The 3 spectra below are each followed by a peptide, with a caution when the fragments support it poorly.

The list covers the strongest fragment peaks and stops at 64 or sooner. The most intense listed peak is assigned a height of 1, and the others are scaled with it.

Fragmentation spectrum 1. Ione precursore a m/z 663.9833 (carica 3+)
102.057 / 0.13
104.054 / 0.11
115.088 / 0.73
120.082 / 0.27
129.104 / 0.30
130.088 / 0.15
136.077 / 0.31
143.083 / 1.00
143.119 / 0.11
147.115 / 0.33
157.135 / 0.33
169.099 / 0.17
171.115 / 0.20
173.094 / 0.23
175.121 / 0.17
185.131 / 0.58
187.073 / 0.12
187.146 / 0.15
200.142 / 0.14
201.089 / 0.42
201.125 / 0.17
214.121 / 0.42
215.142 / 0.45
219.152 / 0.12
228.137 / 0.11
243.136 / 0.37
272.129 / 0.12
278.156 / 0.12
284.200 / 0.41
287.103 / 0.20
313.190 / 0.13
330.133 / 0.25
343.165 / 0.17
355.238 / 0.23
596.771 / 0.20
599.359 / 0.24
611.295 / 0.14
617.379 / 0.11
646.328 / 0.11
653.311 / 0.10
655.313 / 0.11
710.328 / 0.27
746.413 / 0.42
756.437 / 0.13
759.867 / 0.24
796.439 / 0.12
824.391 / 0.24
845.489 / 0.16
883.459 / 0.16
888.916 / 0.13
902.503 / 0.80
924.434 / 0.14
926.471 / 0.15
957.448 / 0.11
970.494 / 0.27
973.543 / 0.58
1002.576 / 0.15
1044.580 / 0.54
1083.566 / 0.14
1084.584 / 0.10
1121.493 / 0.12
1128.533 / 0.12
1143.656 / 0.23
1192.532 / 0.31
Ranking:
1) AAAEEVNIAEDHIM(+15.99)MAMK, 50%
2) AAAEEVNIAEDHIMM(+15.99)AMK, 40%
Protein: Ribonuclease J (KII88_04540, A0AB35FZ34)
Location: 401-418
Peak annotations (top candidate): 102.057 [E immonium], 104.054 [M immonium], 115.088 [a2], 129.104 [y1-H2O], 130.088 [y1-NH3], 143.083 [b2], 147.115 [y1], 214.121 [b3], 272.129 [int AAE], 278.156 [y2], 330.133 [int AEE], 343.165 [b4], 596.771 [y10^2], 653.311 [y11^2], 710.328 [y12^2], 759.867 [y13^2], 824.391 [y14^2], 888.916 [y15^2], 924.434 [y16^2], 1121.493 [y9], 1128.533 [y10-CH4SO], 1192.532 [y10]
Likely interfering peptide: AIVAAGVEEVTIR [z=2] - 175.121 [y1], 185.131 [b2], 284.200 [b3], 355.238 [b4], 746.413 [y6], 902.503 [y8], 973.543 [y9], 1044.580 [y10], 1143.656 [y11]

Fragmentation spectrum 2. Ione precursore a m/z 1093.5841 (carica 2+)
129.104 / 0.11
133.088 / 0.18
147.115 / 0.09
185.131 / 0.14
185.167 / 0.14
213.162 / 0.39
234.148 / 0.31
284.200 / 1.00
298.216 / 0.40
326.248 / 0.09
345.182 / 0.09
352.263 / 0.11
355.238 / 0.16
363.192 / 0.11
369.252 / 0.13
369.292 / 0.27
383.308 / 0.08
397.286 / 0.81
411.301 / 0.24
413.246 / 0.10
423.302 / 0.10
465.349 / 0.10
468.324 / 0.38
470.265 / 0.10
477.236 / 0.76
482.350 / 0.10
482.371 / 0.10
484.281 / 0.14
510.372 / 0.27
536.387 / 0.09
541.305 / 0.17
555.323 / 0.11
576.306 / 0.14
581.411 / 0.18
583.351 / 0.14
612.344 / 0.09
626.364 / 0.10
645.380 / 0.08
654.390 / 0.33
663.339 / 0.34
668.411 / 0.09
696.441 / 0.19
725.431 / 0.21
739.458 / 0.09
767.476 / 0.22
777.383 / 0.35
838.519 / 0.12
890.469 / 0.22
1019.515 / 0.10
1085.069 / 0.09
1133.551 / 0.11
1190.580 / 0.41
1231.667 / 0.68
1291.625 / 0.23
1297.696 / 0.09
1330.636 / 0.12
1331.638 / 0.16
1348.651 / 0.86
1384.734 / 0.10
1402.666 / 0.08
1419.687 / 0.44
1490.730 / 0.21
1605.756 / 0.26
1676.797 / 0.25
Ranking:
1) VLALLADAAGTGNELNSVNESK, 99%
Elemental formula: C92H156N26O35
Error: +14.2 ppm
Protein: Ribonuclease J (KII88_04540, A0AB35FZ34)
Location: 186-207
Peak annotations: 129.104 [y1-H2O], 147.115 [y1], 185.131 [int LA], 185.167 [a2], 213.162 [b2], 234.148 [y2], 284.200 [b3], 298.216 [int LAL], 345.182 [y3-H2O], 363.192 [y3], 369.252 [int ALLA], 369.292 [a4], 397.286 [b4], 411.301 [int LALL], 413.246 [int LLAD], 477.236 [y4], 510.372 [b5], 576.306 [y5], 581.411 [b6], 663.339 [y6], 696.441 [b7], 767.476 [b8], 777.383 [y7], 838.519 [b9], 890.469 [y8], 1019.515 [y9], 1085.069 [parent-NH3^2], 1133.551 [y10], 1190.580 [y11], 1291.625 [y12], 1330.636 [y13-H2O], 1331.638 [y13-H2O+i], 1348.651 [y13], 1402.666 [y14-NH3], 1419.687 [y14], 1490.730 [y15], 1605.756 [y16], 1676.797 [y17]

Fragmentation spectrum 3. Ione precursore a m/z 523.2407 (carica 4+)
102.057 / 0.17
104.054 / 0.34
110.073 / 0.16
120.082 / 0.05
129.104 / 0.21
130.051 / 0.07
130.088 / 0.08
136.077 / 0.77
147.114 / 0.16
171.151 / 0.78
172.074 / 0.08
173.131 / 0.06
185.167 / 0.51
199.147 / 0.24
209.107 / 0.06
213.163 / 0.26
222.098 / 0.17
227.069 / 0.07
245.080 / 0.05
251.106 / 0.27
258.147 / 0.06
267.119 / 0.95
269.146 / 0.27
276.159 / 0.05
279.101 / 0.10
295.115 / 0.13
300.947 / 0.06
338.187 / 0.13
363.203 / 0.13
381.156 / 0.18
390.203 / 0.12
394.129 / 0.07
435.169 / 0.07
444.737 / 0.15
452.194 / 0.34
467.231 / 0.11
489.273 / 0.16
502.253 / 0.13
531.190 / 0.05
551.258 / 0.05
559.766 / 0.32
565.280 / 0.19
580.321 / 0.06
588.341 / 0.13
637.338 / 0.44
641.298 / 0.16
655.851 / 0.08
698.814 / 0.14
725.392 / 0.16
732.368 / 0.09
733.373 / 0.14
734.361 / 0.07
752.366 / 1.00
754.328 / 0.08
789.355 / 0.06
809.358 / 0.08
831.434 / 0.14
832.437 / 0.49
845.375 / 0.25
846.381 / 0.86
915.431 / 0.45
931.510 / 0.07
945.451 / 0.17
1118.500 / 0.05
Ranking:
1) DQHALEDYDDYHVVNEK, 99%
Elemental formula: C90H128N24O34
Error: +14.9 ppm
Protein: Ribonuclease J (KII88_04540, A0AB35FZ34)
Location: 105-121
Peak annotations: 102.057 [E immonium], 110.073 [H immonium], 129.104 [y1-H2O], 130.088 [y1-NH3], 136.077 [Y immonium], 147.114 [y1], 227.069 [b2-NH3], 258.147 [y2-H2O], 276.159 [y2], 363.203 [y6^2], 381.156 [b3], 390.203 [y3], 394.129 [int DYD], 435.169 [b4-NH3], 444.737 [y7^2], 452.194 [b4], 489.273 [y4], 502.253 [y8^2], 531.190 [int DDYH], 551.258 [y9-NH3^2], 559.766 [y9^2], 565.280 [b5], 588.341 [y5], 641.298 [y10^2], 698.814 [y11^2], 754.328 [y12-H2O^2], 809.358 [b7]

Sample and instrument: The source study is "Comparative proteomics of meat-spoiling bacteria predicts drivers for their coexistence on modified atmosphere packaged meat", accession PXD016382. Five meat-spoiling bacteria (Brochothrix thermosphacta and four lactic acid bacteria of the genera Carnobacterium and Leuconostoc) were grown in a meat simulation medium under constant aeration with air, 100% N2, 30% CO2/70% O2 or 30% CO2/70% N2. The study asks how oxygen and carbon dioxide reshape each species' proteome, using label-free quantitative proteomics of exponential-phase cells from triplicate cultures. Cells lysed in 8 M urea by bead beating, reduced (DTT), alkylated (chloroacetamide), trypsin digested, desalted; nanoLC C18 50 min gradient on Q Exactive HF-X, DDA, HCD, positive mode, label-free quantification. Protease for the digest: trypsin. Fragmentation by HCD; spectra measured on Q Exactive HF-X.